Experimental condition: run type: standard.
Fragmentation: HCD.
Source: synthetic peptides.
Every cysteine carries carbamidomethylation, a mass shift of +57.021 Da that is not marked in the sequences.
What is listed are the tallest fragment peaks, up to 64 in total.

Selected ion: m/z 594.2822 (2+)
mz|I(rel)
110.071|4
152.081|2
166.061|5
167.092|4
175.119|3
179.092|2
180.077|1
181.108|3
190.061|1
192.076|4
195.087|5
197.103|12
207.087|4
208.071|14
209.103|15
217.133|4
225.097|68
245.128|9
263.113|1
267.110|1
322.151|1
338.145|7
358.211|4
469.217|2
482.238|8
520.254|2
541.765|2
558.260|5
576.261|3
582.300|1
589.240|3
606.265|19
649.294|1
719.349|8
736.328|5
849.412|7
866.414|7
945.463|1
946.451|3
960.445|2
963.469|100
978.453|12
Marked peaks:
y1 +R 175.119
y5 606.265
y6 +L 719.349
y7 +F 866.414
y8 +P 963.469
y8++ 482.238
b2 +SH 225.097
b3 +P 322.151
b4 +F 469.217
b5 +L 582.300
y5-NH3 589.240
y8-H2O 945.463
y8-NH3 946.451
y9-H2O++ 541.765
b2-H2O 207.087
a2 197.103
internal-PF-CO 217.133
internal-PF 245.128
internal-PFL 358.211
imm H 110.071
Putative peptide: SHPFLPCSSR
Est. probability: 99%
Theoretical neutral mass: 1186.5553 Da | Mass error: -4.6 ppm | Precursor neutral mass: 1186.550 Da | Residues the ladder does not order: S1-H2, P6-S9